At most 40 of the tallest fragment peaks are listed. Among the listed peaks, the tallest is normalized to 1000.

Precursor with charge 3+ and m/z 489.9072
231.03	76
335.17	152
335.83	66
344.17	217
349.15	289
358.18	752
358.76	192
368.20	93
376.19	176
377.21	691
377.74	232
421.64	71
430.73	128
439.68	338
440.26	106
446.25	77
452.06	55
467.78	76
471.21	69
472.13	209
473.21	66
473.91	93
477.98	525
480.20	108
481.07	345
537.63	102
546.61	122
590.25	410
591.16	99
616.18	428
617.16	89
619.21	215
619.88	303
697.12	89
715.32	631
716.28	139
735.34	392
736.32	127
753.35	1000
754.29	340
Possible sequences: {"RTEGDGVYTLNDK": 0.85}
Modified residues: none
Formula: C61H98N18O24
Calculated monoisotopic mass: 1466.7001 Da
Error: -0.2 ppm
Explained intensity: 61%
Bonds covered: 4 of 12
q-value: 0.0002
Precursor neutral mass: 1466.700 Da
Cleavage: one end was not made by the enzyme
Assigned peaks:
| m/z | ion |
|---|---|
| 376.19 | y3 |
| 590.25 | y5 |
| 753.35 | y6 |
| 377.21 | y6 2+ |
| 616.18 | b6 |
| 715.32 | b7 |
| 358.18 | b7 2+ |
| 439.68 | b8 2+ |
| 546.61 | b10 2+ |
| 471.21 | y4-H2O |
| 368.20 | y6-H2O 2+ |
| 446.25 | y8-H2O 2+ |
| 349.15 | b7-H2O 2+ |
| 430.73 | b8-H2O 2+ |
| 591.16 | y5 M+1 |
| 617.16 | b6 M+1 |
| 716.28 | b7 M+1 |
| 754.29 | y6 M+1 |

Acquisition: The material is from Homo sapiens. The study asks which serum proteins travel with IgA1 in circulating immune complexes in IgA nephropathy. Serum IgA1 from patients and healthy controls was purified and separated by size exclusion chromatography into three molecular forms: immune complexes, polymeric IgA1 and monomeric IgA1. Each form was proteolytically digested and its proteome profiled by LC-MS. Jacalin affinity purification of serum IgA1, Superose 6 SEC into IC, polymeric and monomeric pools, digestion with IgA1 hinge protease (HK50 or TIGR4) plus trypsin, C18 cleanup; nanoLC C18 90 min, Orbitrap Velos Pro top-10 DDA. The sample: material: blood serum; extract: monomeric IgA1 fraction. Peptides were produced with trypsin as the protease. The mass spectrometer used for acquisition was LTQ Orbitrap Velos. Low-resolution MS/MS; allow 0.5 m/z on fragment masses.